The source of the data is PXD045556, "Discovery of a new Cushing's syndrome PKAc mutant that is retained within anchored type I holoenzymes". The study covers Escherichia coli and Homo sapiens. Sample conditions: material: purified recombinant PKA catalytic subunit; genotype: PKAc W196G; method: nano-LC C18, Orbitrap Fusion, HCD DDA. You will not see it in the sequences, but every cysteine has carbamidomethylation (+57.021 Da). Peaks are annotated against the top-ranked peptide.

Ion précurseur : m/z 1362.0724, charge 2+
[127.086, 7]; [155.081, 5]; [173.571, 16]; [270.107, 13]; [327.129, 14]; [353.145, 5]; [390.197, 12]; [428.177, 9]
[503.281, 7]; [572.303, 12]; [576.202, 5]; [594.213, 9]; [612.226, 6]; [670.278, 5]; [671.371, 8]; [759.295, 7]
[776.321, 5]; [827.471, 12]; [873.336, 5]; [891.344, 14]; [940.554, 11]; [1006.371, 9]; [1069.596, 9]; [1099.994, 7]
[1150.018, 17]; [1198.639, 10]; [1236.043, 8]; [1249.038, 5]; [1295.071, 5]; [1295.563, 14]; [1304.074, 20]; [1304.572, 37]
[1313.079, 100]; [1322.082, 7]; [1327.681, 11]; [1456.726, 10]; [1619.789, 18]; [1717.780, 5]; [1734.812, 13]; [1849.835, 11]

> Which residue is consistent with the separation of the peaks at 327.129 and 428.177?
That is a gap of 101.048, so it matches threonine (T) (residue mass 101.048).

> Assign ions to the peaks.
127.086 (a2) | 155.081 (b2) | 270.107 (PGD internal) | 327.129 (b4) | 390.197 (y3) | 428.177 (b5) | 503.281 (y4) | 572.303 (y5-98) | 612.226 (b7-17) | 670.278 (y5) | 671.371 (y6-98) | 759.295 (b8-17) | 776.321 (b8) | 827.471 (y7-98) | 873.336 (b9-18) | 891.344 (b9) | 940.554 (y8-98) | 1006.371 (b10) | 1069.596 (y9-98) | 1150.018 (y19-98^2) | 1198.639 (y10-98) | 1236.043 (y21-98^2) | 1313.079 (p-98^2) | 1327.681 (y11-98) | 1456.726 (y12-98) | 1619.789 (y13-98) | 1734.812 (y14-98) | 1849.835 (y15-98)

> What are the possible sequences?
GPGDTSNFDDYEEEEIRVS[Phospho]INEK
Match confidence: high

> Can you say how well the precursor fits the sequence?
Since the calculated m/z is 1362.0714, the error works out to +0.7 ppm.